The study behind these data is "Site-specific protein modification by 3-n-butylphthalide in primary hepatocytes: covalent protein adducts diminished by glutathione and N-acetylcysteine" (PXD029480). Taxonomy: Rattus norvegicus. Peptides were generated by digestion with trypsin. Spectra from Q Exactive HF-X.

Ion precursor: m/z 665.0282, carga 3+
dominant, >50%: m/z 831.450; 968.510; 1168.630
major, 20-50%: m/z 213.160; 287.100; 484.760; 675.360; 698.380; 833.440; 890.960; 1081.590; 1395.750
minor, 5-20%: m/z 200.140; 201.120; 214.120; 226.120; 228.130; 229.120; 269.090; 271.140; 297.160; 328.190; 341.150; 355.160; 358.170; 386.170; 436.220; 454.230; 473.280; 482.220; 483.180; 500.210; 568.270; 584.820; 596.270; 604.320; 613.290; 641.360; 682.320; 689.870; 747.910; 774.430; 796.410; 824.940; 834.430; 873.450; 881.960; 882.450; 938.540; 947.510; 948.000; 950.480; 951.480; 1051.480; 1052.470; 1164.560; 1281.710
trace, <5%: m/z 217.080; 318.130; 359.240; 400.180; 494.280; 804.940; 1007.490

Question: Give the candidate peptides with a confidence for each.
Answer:
#1 VLDGNVNLSLHGVAMNAIR (99%)

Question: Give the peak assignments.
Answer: 359.240: y3 | 473.280: y4 | 604.320: y5 | 675.360: y6 | 774.430: y7 | 831.450: y8 | 968.510: y9 | 484.760: y9(2+) | 1081.590: y10 | 1168.630: y11 | 584.820: y11(2+) | 1281.710: y12 | 641.360: y12(2+) | 1395.750: y13 | 698.380: y13(2+) | 747.910: y14(2+) | 804.940: y15(2+) | 833.440: y16(2+) | 890.960: y17(2+) | 947.510: y18(2+) | 213.160: b2 | 328.190: b3 | 951.480: y9-NH3 | 689.870: y13-NH3(2+) | 796.410: y15-NH3(2+) | 824.940: y16-NH3(2+) | 881.960: y17-H2O(2+) | 882.450: y17-NH3(2+) | 482.220: b5-NH3 | 214.120: NV internal | 229.120: LD internal | 271.140: GNV internal | 287.100: DGN internal | 386.170: DGNV internal | 400.180: LDGN internal

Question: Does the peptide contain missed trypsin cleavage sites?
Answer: Zero.

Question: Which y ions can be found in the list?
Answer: y3, y4, y5, y6, y7, y8, y9, y10, y11, y12, y13, y14, y15, y16, y17 and y18.

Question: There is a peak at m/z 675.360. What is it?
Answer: The peak at m/z 675.360 is assigned to y6, which represents the last 6 residues (AMNAIR), charge 1+.

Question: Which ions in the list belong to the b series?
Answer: b2 and b3.